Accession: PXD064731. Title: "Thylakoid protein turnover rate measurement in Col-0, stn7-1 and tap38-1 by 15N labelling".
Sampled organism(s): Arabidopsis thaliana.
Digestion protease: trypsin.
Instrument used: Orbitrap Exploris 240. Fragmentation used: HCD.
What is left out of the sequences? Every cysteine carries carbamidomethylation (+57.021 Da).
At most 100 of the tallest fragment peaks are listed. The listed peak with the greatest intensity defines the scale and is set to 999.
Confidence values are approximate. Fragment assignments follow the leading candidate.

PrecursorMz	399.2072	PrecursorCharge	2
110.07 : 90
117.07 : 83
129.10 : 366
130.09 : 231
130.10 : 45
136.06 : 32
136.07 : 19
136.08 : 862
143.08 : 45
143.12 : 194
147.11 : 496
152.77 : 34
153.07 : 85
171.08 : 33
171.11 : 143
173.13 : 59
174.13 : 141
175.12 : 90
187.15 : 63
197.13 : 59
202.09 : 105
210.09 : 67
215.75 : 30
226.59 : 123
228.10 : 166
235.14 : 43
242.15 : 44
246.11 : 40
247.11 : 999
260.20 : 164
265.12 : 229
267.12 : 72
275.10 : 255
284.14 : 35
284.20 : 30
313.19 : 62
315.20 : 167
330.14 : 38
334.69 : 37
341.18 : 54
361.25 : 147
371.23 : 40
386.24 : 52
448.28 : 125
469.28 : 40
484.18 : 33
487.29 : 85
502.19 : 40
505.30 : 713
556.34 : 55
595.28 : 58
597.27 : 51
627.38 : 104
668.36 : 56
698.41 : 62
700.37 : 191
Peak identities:
* 147.11 = y1 +K
* 260.20 = y2 +I
* 361.25 = y3 +T
* 448.28 = y4 +S
* 505.30 = y5 +G
* 668.36 = y6 +Y
* 334.69 = y6^2
* 129.10 = y1-H2O
* 130.09 = y1-NH3
* 487.29 = y5-H2O
* 275.10 = b2-H2O
* 265.12 = a2
* 228.10 = internal GST-H2O
* 246.11 = internal GST
* 136.08 = Y immonium
ID: EYGSTIK
Conf.: high, 99%
Mods: none
Elemental formula: C35H56N8O13
Theoretical neutral mass: 796.3967 Da
Precursor error: +4.0 ppm
Matched intensity: 51%
Order taken from the database: none